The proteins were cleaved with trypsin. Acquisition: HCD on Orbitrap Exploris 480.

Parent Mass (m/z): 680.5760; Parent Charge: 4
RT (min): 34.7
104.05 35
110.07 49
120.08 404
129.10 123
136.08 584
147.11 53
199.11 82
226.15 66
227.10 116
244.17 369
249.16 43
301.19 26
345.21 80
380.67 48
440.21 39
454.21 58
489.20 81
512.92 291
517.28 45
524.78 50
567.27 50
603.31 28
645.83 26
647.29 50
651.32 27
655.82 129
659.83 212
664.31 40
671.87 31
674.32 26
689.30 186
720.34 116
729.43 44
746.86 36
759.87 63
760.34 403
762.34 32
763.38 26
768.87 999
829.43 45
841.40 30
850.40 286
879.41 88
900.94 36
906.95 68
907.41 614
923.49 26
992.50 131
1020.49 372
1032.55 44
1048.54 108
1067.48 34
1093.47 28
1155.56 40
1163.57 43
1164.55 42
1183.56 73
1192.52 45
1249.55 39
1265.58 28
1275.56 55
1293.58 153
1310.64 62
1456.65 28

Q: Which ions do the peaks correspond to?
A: y1 (147.11); y2 (244.17); y3 (345.21); y6 (729.43); y9 (1048.54); y9^2 (524.78); y10 (1163.57); y11 (1310.64); y11^2 (655.82); y12^2 (720.34); y13^2 (768.87); y13^3 (512.92); y14^2 (850.40); y14^3 (567.27); y15^2 (906.95); b6 (689.30); b7 (760.34); b7^2 (380.67); b8 (907.41); b8^2 (454.21); b9 (1020.49); b10 (1183.56); y1-H2O (129.10); y2-H2O (226.15); y13-H2O^2 (759.87); y14-H2O^2 (841.40); a8 (879.41); a9 (992.50); a10 (1155.56); int TP (199.11); int PE (227.10); int PEFD (489.20); imm(M) (104.05); imm(F) (120.08); imm(Y) (136.08)

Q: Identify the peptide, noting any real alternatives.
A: ARQMSDAFLYPEFDGFDREVTPK, 0.99

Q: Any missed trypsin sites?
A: Missed cleavage count: 2; located after R2 and R18.

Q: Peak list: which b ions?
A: b6, b7, b8, b9 and b10.

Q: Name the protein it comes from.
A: 2,3-bisphosphoglycerate-independent phosphoglycerate mutase (gpmI, B2UMU5), residues 267 to 289.